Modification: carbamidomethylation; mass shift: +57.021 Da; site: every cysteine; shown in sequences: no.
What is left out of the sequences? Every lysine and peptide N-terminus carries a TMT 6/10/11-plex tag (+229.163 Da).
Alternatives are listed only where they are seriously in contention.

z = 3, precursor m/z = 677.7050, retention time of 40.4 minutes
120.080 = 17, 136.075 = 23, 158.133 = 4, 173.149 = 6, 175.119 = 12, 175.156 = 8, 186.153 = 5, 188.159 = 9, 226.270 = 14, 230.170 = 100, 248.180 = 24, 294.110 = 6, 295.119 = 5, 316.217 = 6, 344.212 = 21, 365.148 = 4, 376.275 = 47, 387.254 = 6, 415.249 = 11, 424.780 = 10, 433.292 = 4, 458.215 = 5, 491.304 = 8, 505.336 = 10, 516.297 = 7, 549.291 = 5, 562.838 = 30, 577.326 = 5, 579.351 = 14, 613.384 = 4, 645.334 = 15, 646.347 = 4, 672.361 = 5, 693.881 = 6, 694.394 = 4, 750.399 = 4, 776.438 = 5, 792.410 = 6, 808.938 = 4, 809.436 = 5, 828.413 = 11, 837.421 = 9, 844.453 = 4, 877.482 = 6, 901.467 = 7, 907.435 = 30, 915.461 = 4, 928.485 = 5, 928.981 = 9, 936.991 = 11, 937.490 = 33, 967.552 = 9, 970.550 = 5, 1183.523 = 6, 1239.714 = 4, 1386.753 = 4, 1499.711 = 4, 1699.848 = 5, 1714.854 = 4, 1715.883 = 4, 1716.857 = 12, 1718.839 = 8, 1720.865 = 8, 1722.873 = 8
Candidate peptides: {"NATEFDFEKDK": 0.99}
Calculated monoisotopic mass: 2030.0929 Da
Mass error: +0.1 ppm
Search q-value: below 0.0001
Species: Homo sapiens
Measured neutral mass: 2030.093 Da
Assigned peaks:
120.080 = 17 (Imm-F), 136.075 = 23 (unknown), 158.133 = 4 (unknown), 173.149 = 6 (unknown), 175.119 = 12 (unknown), 175.156 = 8 (unknown), 186.153 = 5 (unknown), 188.159 = 9 (unknown), 226.270 = 14 (unknown), 230.170 = 100 (intact tag), 248.180 = 24 (unknown), 294.110 = 6 (unknown), 295.119 = 5 (unknown), 316.217 = 6 (a1), 344.212 = 21 (b1), 365.148 = 4 (unknown), 376.275 = 47 (y1), 387.254 = 6 (a2), 415.249 = 11 (b2), 424.780 = 10 (y3++), 433.292 = 4 (unknown), 458.215 = 5 (unknown), 491.304 = 8 (y2), 505.336 = 10 (unknown), 516.297 = 7 (b3), 549.291 = 5 (unknown), 562.838 = 30 (y5++), 577.326 = 5 (unknown), 579.351 = 14 (unknown), 613.384 = 4 (unknown), 645.334 = 15 (b4), 646.347 = 4 (unknown), 672.361 = 5 (unknown), 693.881 = 6 (y7++), 694.394 = 4 (unknown), 750.399 = 4 (unknown), 776.438 = 5 (unknown), 792.410 = 6 (b5), 808.938 = 4 (y9++), 809.436 = 5 (y9++ iso1), 828.413 = 11 (b10++), 837.421 = 9 (unknown), 844.453 = 4 (y10++), 877.482 = 6 (unknown), 901.467 = 7 (unknown), 907.435 = 30 (b6), 915.461 = 4 (unknown), 928.485 = 5 (unknown), 928.981 = 9 (unknown), 936.991 = 11 (unknown), 937.490 = 33 (unknown), 967.552 = 9 (unknown), 970.550 = 5 (unknown), 1183.523 = 6 (unknown), 1239.714 = 4 (y6), 1386.753 = 4 (y7), 1499.711 = 4 (unknown), 1699.848 = 5 (unknown), 1714.854 = 4 (unknown), 1715.883 = 4 (unknown), 1716.857 = 12 (unknown), 1718.839 = 8 (unknown), 1720.865 = 8 (unknown), 1722.873 = 8 (unknown)

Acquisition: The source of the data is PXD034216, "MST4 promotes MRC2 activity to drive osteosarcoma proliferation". Species sampled: Homo sapiens. The study examines how the kinase MST4 drives osteosarcoma cell proliferation. SaOS-2 osteosarcoma cells overexpressing MST4 were compared with empty-vector control cells (three dish replicates each) by TMT-labelled quantitative proteomics, with follow-up PRM validation and siRNA knockdown of candidate proteins. Recorded for this sample: strain: SaOS-2; material: osteosarcoma cells; tmt mix: MST4 overexpression and empty vector control, three replicates each. The proteins were cleaved with trypsin. Run on Orbitrap Fusion, fragmented with HCD.